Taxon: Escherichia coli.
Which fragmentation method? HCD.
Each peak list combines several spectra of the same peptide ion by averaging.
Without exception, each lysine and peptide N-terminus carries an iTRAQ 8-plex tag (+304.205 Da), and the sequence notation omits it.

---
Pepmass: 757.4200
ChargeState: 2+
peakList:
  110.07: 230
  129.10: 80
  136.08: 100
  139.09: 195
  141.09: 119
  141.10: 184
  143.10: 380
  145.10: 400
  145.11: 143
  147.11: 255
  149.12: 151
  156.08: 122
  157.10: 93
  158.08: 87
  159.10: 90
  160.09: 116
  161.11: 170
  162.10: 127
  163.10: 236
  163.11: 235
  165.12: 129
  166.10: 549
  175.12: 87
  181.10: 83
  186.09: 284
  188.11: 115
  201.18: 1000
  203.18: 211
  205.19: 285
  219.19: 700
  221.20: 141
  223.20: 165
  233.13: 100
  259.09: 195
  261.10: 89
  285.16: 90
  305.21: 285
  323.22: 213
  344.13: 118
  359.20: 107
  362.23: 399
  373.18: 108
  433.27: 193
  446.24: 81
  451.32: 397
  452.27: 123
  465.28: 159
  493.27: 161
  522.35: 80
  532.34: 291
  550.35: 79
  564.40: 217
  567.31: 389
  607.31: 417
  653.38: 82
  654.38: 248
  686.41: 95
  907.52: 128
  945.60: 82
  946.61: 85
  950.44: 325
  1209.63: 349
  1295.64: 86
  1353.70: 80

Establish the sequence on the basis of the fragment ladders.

Precursor at m/z 757.4200 and 2+, hence neutral mass 1512.825 Da.

y-ion ladder, read starting at the C-terminus, from H2O plus a proton (19.018):
y1 451.32: +432.30 = K(+304.21)
y2 564.40: +113.08 = L/I
y(n) 907.52: +343.12 = a gap, left open
Subtract the last y ion from the whole peptide (MH+): 606.31 = a gap, left open

The b series is read from the N-terminus and starts from a proton (1.007):
b1 362.23: +361.22 = G with the terminal +304.21
b2 493.27: +131.04 = M
b3 607.31: +114.04 = N
b(n) 950.44: +343.13 = a gap, left open
Last b ion to whole peptide (MH+, less water): 545.38 = a gap that could be K(+304.21) + L/I

Partial sequence: GMN<343.13>LK. Any L could be I.

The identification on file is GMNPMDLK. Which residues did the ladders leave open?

PMD weighs 343.120, for the gap of 343.13.
The peptide's calculated mass is 1512.825 Da.

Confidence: almost certain, 99%
Matched peaks:
cleaved tag 305.21
b1 362.23
y1 451.32
a2 465.28
b2 493.27
y2 564.40
b3 607.31
y5 907.52
b6 950.44